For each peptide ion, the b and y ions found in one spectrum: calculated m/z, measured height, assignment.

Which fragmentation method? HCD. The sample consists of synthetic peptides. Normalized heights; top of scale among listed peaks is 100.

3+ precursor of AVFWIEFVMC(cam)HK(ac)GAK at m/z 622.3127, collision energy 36
147.113/13 = y1
171.113/57 = b2
275.171/15 = y3
318.181/9 = b3
437.207/10 = y7++
445.277/52 = y4
486.741/16 = y8++
560.276/16 = y9++
582.336/47 = y5
681.339/15 = y11++
742.366/62 = y6
873.407/100 = y7
972.475/56 = y8
1119.544/50 = y9
1248.586/61 = y10
1361.670/17 = y11

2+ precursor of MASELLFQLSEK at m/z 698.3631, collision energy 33
147.113/16 = y1
203.085/67 = b2
276.155/5 = y2
290.117/27 = b3
363.187/52 = y3
419.159/18 = b4
476.271/45 = y4
489.287/2 = y8++
532.244/11 = b5
604.330/31 = y5
645.328/3 = b6
751.398/100 = y6
864.483/80 = y7
977.567/41 = y8
1106.609/14 = y9
1193.641/46 = y10
1264.678/15 = y11

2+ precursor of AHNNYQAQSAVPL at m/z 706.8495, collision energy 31
209.103/1 = b2
229.155/100 = y2
328.223/3 = y3
364.659/2 = b6++
400.178/3 = b7++
437.189/2 = b4
464.207/2 = b8++
507.723/4 = b9++
543.242/1 = b10++
600.253/4 = b5
728.311/7 = b6
799.348/7 = b7
927.407/5 = b8
1014.439/2 = b9
1085.476/13 = b10
1184.544/24 = b11

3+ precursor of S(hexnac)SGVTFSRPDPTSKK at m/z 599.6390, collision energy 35
147.113/17 = y1
275.208/16 = y2
362.240/15 = y3
463.287/4 = y4
560.340/100 = y5
581.814/4 = y10++
632.338/16 = y11++
681.872/4 = y12++
710.383/12 = y13++
753.899/5 = y14++
772.420/7 = y7
928.521/3 = y8
1015.553/7 = y9
1162.621/9 = y10
1263.669/17 = y11
1419.759/2 = y13

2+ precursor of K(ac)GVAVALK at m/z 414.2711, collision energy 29
147.113/47 = y1
228.134/46 = b2
260.197/27 = y2
327.203/53 = b3
331.234/38 = y3
341.218/10 = b7++
398.240/31 = b4
430.302/16 = y4
497.308/11 = b5
501.340/47 = y5
568.345/15 = b6
600.408/38 = y6
657.429/100 = y7
681.429/1 = b7

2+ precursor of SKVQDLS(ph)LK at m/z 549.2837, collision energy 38
147.113/41 = y1
216.134/100 = b2
260.197/18 = y2
315.203/39 = b3
427.195/5 = y3
540.279/6 = y4
882.433/8 = y7

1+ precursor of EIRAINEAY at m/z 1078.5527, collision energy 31
243.134/7 = b2
399.235/39 = b3
470.272/7 = b4
583.356/10 = b5
697.399/14 = b6
826.442/64 = b7
897.479/33 = b8
949.510/100 = y8

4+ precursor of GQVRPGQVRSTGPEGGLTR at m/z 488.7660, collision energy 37
175.119/13 = y1
186.087/10 = b2
195.129/2 = y3++
276.167/16 = y2
285.156/1 = b3
365.198/2 = y7++
389.251/7 = y3
441.257/4 = b4
446.272/12 = y4
489.783/3 = b9++
503.294/49 = y5
538.310/2 = b5
556.636/4 = y16+++
583.823/3 = b11++
589.659/22 = y17+++
612.334/100 = b12++
615.333/7 = y12++
632.336/18 = y6
707.873/2 = y14++
723.390/3 = b7
725.381/5 = b14++
729.389/2 = y7
756.400/11 = y15++
782.403/3 = b16++
786.410/1 = y8

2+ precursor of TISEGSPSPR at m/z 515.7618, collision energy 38
175.119/2 = y1
215.139/17 = b2
272.172/4 = y2
302.171/3 = b3
359.204/1 = y3
456.257/16 = y4
543.289/5 = y5
600.310/36 = y6
729.353/11 = y7
816.385/100 = y8

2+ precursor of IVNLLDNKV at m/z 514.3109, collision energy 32
118.086/15 = y1
213.160/100 = b2
246.181/82 = y2
327.203/57 = b3
360.224/35 = y3
440.287/9 = b4
475.251/36 = y4
588.335/48 = y5
701.419/24 = y6
782.441/5 = b7
815.462/96 = y7
914.531/25 = y8

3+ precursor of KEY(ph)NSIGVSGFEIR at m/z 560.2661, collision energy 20
175.119/2 = y1
282.661/2 = y4++
288.203/3 = y2
351.628/7 = b5++
354.687/28 = y6++
404.222/7 = y7++
408.170/8 = b6++
417.246/10 = y3
432.732/9 = y8++
436.681/28 = b7++
486.215/22 = b8++
529.731/28 = b9++
564.314/19 = y4
615.217/6 = b4
621.336/59 = y5
702.249/34 = b5
708.367/100 = y6
807.436/10 = y7
815.333/34 = b6
864.457/67 = y8
872.355/52 = b7
971.423/18 = b8

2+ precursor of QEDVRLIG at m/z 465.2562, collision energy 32
189.123/11 = y2
258.108/5 = b2
314.656/2 = b5++
371.198/12 = b6++
373.135/1 = b3
427.740/5 = b7++
458.309/35 = y4
557.377/67 = y5
628.305/2 = b5
672.404/100 = y6
741.389/5 = b6
801.446/24 = y7

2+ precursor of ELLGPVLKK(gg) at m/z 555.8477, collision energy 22
243.134/47 = b2
261.156/10 = y1
349.732/17 = y5++
356.218/22 = b3
378.242/14 = y6++
389.251/13 = y2
413.239/15 = b4
434.784/58 = y7++
491.326/5 = y8++
502.335/16 = y3
601.403/3 = y4
609.361/4 = b6
698.456/66 = y5
722.445/4 = b7
755.477/100 = y6
850.540/3 = b8
868.561/42 = y7

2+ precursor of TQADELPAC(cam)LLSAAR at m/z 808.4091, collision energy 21
175.119/2 = y1
230.114/17 = b2
246.156/2 = y2
301.151/7 = b3
317.193/2 = y3
404.225/6 = y4
416.178/6 = b4
517.309/4 = y5
545.220/9 = b5
630.393/1 = y6
658.304/32 = b6
693.856/3 = y13++
790.424/4 = y7
826.394/2 = b8
861.461/3 = y8
958.514/100 = y9
1071.598/14 = y10
1099.509/1 = b10
1200.641/6 = y11
1212.593/3 = b11
1315.667/9 = y12
1386.705/19 = y13